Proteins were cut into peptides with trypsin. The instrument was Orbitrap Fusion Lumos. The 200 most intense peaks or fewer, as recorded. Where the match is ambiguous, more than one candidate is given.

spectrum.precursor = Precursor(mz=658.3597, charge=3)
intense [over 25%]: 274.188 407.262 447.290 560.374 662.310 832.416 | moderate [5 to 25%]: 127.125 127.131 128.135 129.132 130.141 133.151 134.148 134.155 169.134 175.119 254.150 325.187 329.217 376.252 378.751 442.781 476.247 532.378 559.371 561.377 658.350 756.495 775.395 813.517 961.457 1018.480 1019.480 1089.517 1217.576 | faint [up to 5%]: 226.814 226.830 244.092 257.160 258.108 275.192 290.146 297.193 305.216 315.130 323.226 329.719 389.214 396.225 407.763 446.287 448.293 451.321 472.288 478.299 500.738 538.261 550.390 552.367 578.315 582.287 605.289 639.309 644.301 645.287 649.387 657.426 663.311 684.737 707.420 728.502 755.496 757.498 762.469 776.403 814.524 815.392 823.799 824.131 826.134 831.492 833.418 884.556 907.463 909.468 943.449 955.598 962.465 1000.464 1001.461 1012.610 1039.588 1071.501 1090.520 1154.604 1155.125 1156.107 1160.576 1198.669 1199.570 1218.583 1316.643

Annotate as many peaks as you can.
175.119 y_1 | 274.188 y_2 | 389.214 y_3 | 476.247 y_4 | 605.289 y_5 | 662.310 y_6 | 775.395 y_7 | 832.416 y_8 | 961.457 y_9 | 1018.480 y_10 | 1089.517 y_11 | 1217.576 y_13 | 1316.643 y_14 | 376.252 b_1 | 447.290 b_2 | 560.374 b_3 | 756.495 b_5 | 813.517 b_6 | 884.556 b_7 | 955.598 b_8 | 1012.610 b_9 | 1198.669 b_11 | 257.160 y_2-NH3 | 644.301 y_6-H2O | 645.287 y_6-NH3 | 815.392 y_8-NH3 | 943.449 y_9-H2O | 1000.464 y_10-H2O | 500.738 y_10-H2O^2+ | 1071.501 y_11-H2O | 1199.570 y_13-H2O | 532.378 a_3 | 728.502 a_5 | 244.092 int(GEG) | 254.150 int(PVG) | 258.108 int(AGE) | 315.130 int(AGEG) | 325.187 int(PVGA) | 396.225 int(PVGAA) | 305.216 cleaved tag | 127.125 tag reporter | 127.131 tag reporter | 128.135 tag reporter | 129.132 tag reporter | 130.141 tag reporter | 133.151 tag reporter | 134.148 tag reporter | 134.155 tag reporter | 275.192 y_2 isotope | 448.293 b_2 isotope | 561.377 b_3 isotope | 663.311 y_6 isotope | 757.498 b_5 isotope | 776.403 y_7 isotope | 814.524 b_6 isotope | 833.418 y_8 isotope | 962.465 y_9 isotope | 1001.461 y_10-H2O isotope | 1019.480 y_10 isotope | 1090.520 y_11 isotope | 1218.583 y_13 isotope

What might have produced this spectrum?
[TMTpro]-AAIPVGAAGEGIGESDVR
Probability: 99%

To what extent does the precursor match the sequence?
Referenced to the computed m/z of 658.3589, the error is +1.1 ppm.

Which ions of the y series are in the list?
y1, y2, y3, y4, y5, y6, y7, y8, y9, y10, y11, y13 and y14.

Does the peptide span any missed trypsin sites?
Count: 0.

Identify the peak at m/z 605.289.
The annotation at m/z 605.289 is y_5, which stands for the last 5 residues (ESDVR), charge 1+.